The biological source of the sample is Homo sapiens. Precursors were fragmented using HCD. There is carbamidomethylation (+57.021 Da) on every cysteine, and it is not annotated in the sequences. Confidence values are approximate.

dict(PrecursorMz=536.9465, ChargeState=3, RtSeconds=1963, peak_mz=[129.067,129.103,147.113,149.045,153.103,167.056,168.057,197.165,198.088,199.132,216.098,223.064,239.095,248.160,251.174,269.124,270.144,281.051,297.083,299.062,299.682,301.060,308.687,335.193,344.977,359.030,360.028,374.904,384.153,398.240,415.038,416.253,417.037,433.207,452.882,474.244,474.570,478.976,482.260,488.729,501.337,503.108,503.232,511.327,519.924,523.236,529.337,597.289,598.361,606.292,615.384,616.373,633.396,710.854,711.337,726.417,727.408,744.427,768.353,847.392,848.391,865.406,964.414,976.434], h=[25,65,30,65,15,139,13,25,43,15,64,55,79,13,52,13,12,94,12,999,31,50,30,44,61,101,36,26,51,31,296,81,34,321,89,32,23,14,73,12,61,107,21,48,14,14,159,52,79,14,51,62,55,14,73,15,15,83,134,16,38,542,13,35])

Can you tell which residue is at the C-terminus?
Lysine [K].

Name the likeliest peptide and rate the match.
#1 KISSISQPGNDFSTK: 99%

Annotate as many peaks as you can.
mz,ion
865.406,y8
433.207,y8++
529.337,b5
768.353,y7
744.427,b7
416.253,b4
598.361,b6-H2O
482.260,y4
711.337,y6
129.103,y1-H2O
216.098,SQ internal
616.373,b6
501.337,a5
597.289,y5
384.153,PGND internal
511.327,b5-H2O
335.193,y3
198.088,SQ-H2O internal
976.434,y9-NH3
299.682,b6-H2O++
398.240,b4-H2O
147.113,y1
308.687,b6++
847.392,y8-H2O
726.417,b7-H2O
727.408,b7-NH3
269.124,PGN internal
248.160,y2
488.729,y9-NH3++

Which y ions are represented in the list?
y1, y2, y3, y4, y5, y6, y7 and y8.